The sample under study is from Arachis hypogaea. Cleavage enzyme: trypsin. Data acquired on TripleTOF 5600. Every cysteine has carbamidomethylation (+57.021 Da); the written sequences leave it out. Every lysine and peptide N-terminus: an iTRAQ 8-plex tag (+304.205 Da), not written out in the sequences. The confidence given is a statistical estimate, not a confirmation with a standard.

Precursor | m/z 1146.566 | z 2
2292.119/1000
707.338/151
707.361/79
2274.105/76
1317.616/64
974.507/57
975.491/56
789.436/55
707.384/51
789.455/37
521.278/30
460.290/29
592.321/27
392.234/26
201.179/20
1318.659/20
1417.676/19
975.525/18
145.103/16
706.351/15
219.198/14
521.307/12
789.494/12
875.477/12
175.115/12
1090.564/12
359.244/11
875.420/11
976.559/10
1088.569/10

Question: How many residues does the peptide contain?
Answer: It has 19 residues.

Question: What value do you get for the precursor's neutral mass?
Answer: (m/z − 1.00728) × 2 = 2291.117 Da.

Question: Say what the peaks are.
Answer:
| m/z | ion |
|---|---|
| 359.244 | y3 |
| 460.290 | y4 |
| 521.278 | b2 |
| 592.321 | b3 |
| 707.361 | b4 |
| 789.455 | y7 |
| 974.507 | b7 |
| 975.525 | y9 |
| 1088.569 | b8 |
| 1317.616 | b10 |
| 1417.676 | y13 |

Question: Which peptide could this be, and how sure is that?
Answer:
1) SEADPAVNNDADLSETAIR (99%)

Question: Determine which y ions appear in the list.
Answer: y3, y4, y7, y9 and y13.

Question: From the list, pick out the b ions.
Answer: b2, b3, b4, b7, b8 and b10.